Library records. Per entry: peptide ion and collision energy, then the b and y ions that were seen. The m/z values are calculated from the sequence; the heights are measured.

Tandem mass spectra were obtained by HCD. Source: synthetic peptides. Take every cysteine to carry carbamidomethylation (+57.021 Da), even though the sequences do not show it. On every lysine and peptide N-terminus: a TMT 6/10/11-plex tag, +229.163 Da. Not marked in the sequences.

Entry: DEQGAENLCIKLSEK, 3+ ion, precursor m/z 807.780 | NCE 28
345.197;0.87 b1
376.276;0.85 y1
474.240;0.71 b2
505.318;0.30 y2
531.850;0.36 y5^2+
588.392;0.29 y6^2+
592.350;1.00 y3
602.298;0.51 b3
659.320;0.35 b4
668.407;0.37 y7^2+
705.434;0.86 y4
724.949;0.21 y8^2+
730.357;0.43 b5
781.971;0.33 y9^2+
846.492;0.19 y10^2+
858.953;0.77 b11^2+
882.010;0.10 y11^2+
910.521;0.36 y12^2+
915.495;0.33 b12^2+
959.011;0.14 b13^2+
973.442;0.56 b7
974.551;0.14 y13^2+
1023.533;0.23 b14^2+
1039.072;0.24 y14^2+
1062.692;0.39 y5
1086.526;0.30 b8
1175.776;0.15 y6
1246.557;0.25 b9
1335.807;0.16 y7
1359.641;0.13 b10
1448.891;0.04 y8
1691.977;0.02 y10

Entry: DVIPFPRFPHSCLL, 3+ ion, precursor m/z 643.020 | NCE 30
132.102;0.06 y1
245.186;0.15 y2
345.197;0.11 b1
405.217;0.09 y3
444.266;0.17 b2
492.249;0.05 y4
527.816;0.17 b7^2+
557.350;0.55 b3
563.795;0.06 y9^2+
601.350;0.27 b8^2+
629.308;0.05 y5
649.877;0.17 b9^2+
685.856;0.06 y11^2+
718.406;1.00 b10^2+
726.360;0.05 y6
761.922;0.32 b11^2+
801.471;0.09 b5
841.937;0.15 b12^2+
898.479;0.05 b13^2+
1126.583;0.14 y9
1370.704;0.03 y11

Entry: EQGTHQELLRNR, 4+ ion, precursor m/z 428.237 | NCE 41
175.119;0.62 y1
223.135;0.03 y3^2+
279.677;0.06 y4^2+
289.162;0.31 y2
336.219;0.23 y5^2+
355.869;0.28 y8^3+
359.213;1.00 b1
391.703;0.11 b5^2+
400.741;0.29 y6^2+
445.263;0.04 y3
464.770;0.72 y7^2+
487.271;0.70 b2
520.254;0.14 b7^2+
533.299;0.35 y8^2+
544.293;0.74 b3
558.347;0.03 y4
583.823;0.04 y9^2+
612.334;0.08 y10^2+
645.341;0.39 b4
671.431;0.06 y5
782.399;0.07 b5
800.474;0.05 y6
928.532;0.05 y7

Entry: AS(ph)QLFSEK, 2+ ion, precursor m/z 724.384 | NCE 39
301.207;0.89 b1
376.276;1.00 y1
468.206;0.07 b2
505.318;0.29 y2
592.350;0.64 y3
596.264;0.03 b3
709.348;0.07 b4
739.419;0.54 y4
852.503;0.22 y5
856.417;0.03 b5
980.561;0.13 y6

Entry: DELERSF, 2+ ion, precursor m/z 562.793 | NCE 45
166.086;0.32 y1
253.118;0.17 y2
345.197;0.47 b1
409.219;0.20 y3
436.737;0.11 b5^2+
474.240;1.00 b2
480.253;0.05 b6^2+
538.262;0.04 y4
587.324;0.49 b3
651.346;0.10 y5
716.366;0.24 b4
780.389;0.20 y6

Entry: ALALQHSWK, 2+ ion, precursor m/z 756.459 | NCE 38
301.207;0.56 b1
376.276;1.00 y1
414.291;0.56 b2
485.328;0.75 b3
562.355;0.47 y2
598.413;0.51 b4
649.387;0.56 y3
726.471;0.54 b5
786.446;0.47 y4
863.530;0.22 b6
914.505;0.18 y5
950.562;0.18 b7
1027.589;0.16 y6
1098.626;0.11 y7

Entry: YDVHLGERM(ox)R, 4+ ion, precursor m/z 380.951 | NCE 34
175.119;0.08 y1
239.631;0.01 y3^2+
305.492;0.21 y7^3+
332.663;0.06 y5^2+
338.515;0.05 y8^3+
372.698;0.12 b4^2+
389.205;0.21 y6^2+
393.234;0.15 b1
429.240;0.01 b5^2+
457.735;0.09 y7^2+
507.269;0.03 y8^2+
508.260;1.00 b2
522.272;0.03 b7^2+
600.322;0.03 b8^2+
607.329;0.18 b3

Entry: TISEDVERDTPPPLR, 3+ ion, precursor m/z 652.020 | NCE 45
175.119;1.00 y1
241.658;0.03 y4^2+
288.203;0.03 y2
290.184;0.04 y5^2+
331.218;0.32 b1
385.256;0.15 y3
444.302;0.28 b2
476.272;0.06 y8^2+
482.309;0.31 y4
531.334;0.20 b3
579.361;0.54 y5
590.328;0.12 y10^2+
637.825;0.39 b9^2+
647.841;0.03 y11^2+
660.377;0.21 b4
680.409;0.28 y6
688.349;0.38 b10^2+
736.875;0.02 b11^2+
755.878;0.02 y13^2+
775.404;0.90 b5
785.402;0.02 b12^2+
795.436;0.10 y7
812.420;0.02 y14^2+
874.472;0.11 b6
890.470;0.02 b14^2+
1003.515;0.10 b7

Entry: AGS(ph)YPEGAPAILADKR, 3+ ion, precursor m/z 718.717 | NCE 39
175.119;0.18 y1
266.692;1.00 y2^2+
301.207;0.16 b1
324.206;0.03 y3^2+
358.229;0.19 b2
416.266;0.03 y5^2+
472.808;0.03 y6^2+
532.377;0.43 y2
556.853;0.37 y8^2+
592.372;0.02 y9^2+
620.882;0.14 y10^2+
647.404;0.04 y3
685.404;0.03 y11^2+
688.290;0.02 b4
718.441;0.28 y4
733.930;0.19 y12^2+
831.525;0.11 y5
971.407;0.01 b7
1015.646;0.04 y7
1042.444;0.05 b8
1112.699;0.21 y8
1240.757;0.05 y10
1369.800;0.02 y11
1466.853;0.05 y12

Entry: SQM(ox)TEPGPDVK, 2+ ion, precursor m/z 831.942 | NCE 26
317.202;0.08 b1
376.276;0.27 y1
421.253;0.01 y6^2+
445.261;0.10 b2
475.344;0.92 y2
590.371;0.01 y3
592.296;0.06 b3
673.845;0.02 y10^2+
687.424;0.07 y4
693.344;0.07 b4
744.445;0.05 y5
822.386;0.78 b5
841.498;1.00 y6
919.439;0.02 b6
970.541;0.08 y7
976.461;0.05 b7
1071.588;0.09 y8
1188.540;0.49 b9
1287.609;0.10 b10
1346.682;0.02 y10

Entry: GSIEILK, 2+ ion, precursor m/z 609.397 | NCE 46
287.192;0.19 b1
374.224;0.52 b2
376.276;0.36 y1
487.308;0.31 b3
489.360;0.22 y2
602.444;0.10 y3
616.350;1.00 b4
729.434;0.19 b5
731.486;0.06 y4
842.518;0.05 b6
844.570;0.02 y5
931.603;0.01 y6

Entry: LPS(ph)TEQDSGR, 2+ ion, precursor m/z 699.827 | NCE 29
232.140;0.02 y2
319.172;0.54 y3
343.254;1.00 b1
434.199;0.03 y4
440.307;0.02 b2
528.703;0.03 y9^2+
562.258;0.08 y5
792.348;0.12 y7
837.396;0.02 b5
965.454;0.01 b6
1056.399;0.09 y9
1080.481;0.08 b7